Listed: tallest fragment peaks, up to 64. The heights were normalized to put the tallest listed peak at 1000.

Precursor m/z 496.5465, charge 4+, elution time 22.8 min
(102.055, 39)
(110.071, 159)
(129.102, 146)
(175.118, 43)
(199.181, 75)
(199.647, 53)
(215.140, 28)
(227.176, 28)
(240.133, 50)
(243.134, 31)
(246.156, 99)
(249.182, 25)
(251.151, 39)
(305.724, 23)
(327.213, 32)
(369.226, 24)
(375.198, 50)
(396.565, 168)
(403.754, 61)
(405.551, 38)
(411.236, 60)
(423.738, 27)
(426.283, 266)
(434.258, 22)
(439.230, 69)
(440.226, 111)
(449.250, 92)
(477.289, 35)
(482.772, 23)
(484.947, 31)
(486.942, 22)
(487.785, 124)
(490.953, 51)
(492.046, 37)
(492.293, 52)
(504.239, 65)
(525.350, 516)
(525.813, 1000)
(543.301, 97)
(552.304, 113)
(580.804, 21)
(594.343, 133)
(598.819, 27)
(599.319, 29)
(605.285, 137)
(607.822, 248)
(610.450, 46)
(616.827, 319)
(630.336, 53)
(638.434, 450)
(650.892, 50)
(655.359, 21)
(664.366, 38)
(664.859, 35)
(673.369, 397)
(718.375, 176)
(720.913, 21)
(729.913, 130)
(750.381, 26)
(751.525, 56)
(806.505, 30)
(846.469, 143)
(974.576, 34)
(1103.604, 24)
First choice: ARVVVLLEEKKLTEEAR (firm, 99%)
Chemical formula: C87H155N25O27
Precursor error: +2.3 ppm
Cleavages seen: 14 of 16
From protein: Uncharacterized protein (Amuc_1473, B2UL22)
Position in protein: 122-138
Taxon: Akkermansia muciniphila
Order taken from the database: A1-V3
Ions assigned:
- 525.350: b5
- 638.434: b6
- 673.369: y11++
- 616.827: y10++
- 426.283: b4
- 607.822: y10-H2O++
- 718.375: y6
- 846.469: y7
- 605.285: y5
- 729.913: y12++
- 487.785: y8++
- 552.304: y9++
- 246.156: y2
- 543.301: y9-H2O++
- 449.250: y11+++
- 199.181: internal LL-CO
- 504.239: y4
- 751.525: b7
- 492.293: parent-NH3++++
- 375.198: y3
- 175.118: y1
- 102.055: immonium E
- 664.366: y11-H2O++
- 492.046: parent-H2O++++
- 664.859: y11-NH3++
- 327.213: b3
- 243.134: internal LE
- 227.176: internal LL
- 215.140: internal LT
- 423.738: y7++
- 1103.604: y9
- 486.942: y12+++
- 720.913: y12-H2O++

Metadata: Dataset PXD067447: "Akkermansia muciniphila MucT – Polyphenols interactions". The biological material was derived from Akkermansia muciniphila ATCC BAA-835. Recorded for this sample: strain: MucT (ATCC BAA-835); material: cells; medium: basal medium; treatment: vehicle control; time: 12 h. Digestion enzyme: trypsin. Fragment spectra were generated by HCD and measured on Orbitrap Exploris 480.